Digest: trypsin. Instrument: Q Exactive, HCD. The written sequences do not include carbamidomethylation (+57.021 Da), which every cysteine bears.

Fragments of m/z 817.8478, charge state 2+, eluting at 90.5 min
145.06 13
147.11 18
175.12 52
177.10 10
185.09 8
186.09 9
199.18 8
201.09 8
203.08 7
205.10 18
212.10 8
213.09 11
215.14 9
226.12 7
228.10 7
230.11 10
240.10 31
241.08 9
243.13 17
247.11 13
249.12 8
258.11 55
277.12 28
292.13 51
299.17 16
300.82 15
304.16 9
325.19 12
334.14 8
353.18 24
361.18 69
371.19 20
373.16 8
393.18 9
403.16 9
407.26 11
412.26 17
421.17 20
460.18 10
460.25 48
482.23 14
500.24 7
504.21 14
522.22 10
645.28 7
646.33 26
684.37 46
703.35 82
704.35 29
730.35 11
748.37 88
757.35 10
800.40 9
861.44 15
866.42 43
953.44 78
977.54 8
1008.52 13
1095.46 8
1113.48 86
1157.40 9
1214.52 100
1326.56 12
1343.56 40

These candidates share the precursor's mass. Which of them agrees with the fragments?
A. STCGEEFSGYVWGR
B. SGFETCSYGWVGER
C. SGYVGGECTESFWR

Candidate B. b and y ions with a match: 1 for A, 15 for B and 2 for C.

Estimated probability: 99%
Peak identities: 175.12 (y1), 304.16 (y2), 361.18 (y3), 460.25 (y4), 646.33 (y5), 703.35 (y6), 866.42 (y7), 953.44 (y8), 1113.48 (y9), 1214.52 (y10), 1343.56 (y11), 145.06 (b2), 292.13 (b3), 421.17 (b4), 522.22 (b5), 1095.46 (y9-H2O), 403.16 (b4-H2O), 504.21 (b5-H2O), 393.18 (a4), 177.10 (int GF-CO), 205.10 (int GF), 249.12 (int FE-CO), 277.12 (int FE), 334.14 (int GFE)
Another precursor seems to contribute: EQIEQFIPQM[Oxidation]TAGK (2+), giving 147.11 (y1), 258.11 (b2), 371.19 (b3), 748.37 (y7), 861.44 (y8), 1008.52 (y9)